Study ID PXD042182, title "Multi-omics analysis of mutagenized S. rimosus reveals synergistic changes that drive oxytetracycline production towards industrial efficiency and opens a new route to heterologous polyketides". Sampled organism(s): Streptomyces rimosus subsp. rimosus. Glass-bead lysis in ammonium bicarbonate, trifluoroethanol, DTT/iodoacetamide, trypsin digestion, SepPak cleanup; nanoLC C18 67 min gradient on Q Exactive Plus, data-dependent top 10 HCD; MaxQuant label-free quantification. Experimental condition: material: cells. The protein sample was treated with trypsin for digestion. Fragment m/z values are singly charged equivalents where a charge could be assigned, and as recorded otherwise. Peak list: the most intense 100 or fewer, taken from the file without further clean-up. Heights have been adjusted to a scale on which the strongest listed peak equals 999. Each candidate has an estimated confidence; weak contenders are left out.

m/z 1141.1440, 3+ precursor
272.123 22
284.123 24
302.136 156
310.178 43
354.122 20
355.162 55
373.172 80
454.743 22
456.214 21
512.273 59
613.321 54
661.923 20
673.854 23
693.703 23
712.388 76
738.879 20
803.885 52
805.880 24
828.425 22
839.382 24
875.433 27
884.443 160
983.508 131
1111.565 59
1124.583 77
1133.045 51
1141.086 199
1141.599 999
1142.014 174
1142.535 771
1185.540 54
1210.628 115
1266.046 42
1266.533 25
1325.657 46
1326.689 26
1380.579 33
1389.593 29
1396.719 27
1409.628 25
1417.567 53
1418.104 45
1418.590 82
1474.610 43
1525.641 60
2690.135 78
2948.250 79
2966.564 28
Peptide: TAEATNGSC[Carbamidomethyl]C[Carbamidomethyl]SSEGTC[Carbamidomethyl]HSGAADVQVGDVTTTYK (99%)
PTMs: carbamidomethylation on C9, carbamidomethylation on C10 and carbamidomethylation on C16 | Molecular formula: C134H213N41O58S3 | Theoretical neutral mass: 3420.4140 Da | Precursor error: -1.1 ppm | Matched intensity: 34% | Bond coverage: 16 of 32 | From protein: Zinc/cadmium/mercury/lead-transporting ATPase (SRIMR7_26455, A0ABY3Z6E4) | Taxon: Streptomyces rimosus
Peak labels:
| m/z | ion |
|---|---|
| 310.178 | y2 +YK |
| 512.273 | y4 +TT |
| 613.321 | y5 +T |
| 712.388 | y6 +V |
| 884.443 | y8 +GD |
| 983.508 | y9 +V |
| 1111.565 | y10 +Q |
| 1210.628 | y11 +V |
| 1325.657 | y12 +D |
| 1396.719 | y13 +A |
| 1185.540 | y23++ |
| 2690.135 | y25 +C[Carbamidomethyl]C[Carbamidomethyl] |
| 1417.567 | y27++ +GS |
| 2948.250 | y28 +N |
| 1474.610 | y28++ |
| 302.136 | b3 +TAE |
| 373.172 | b4 +A |
| 1380.579 | y26-NH3++ |
| 284.123 | b3-H2O |
| 355.162 | b4-H2O |
| 456.214 | b5-H2O |
| 272.123 | internal AEA |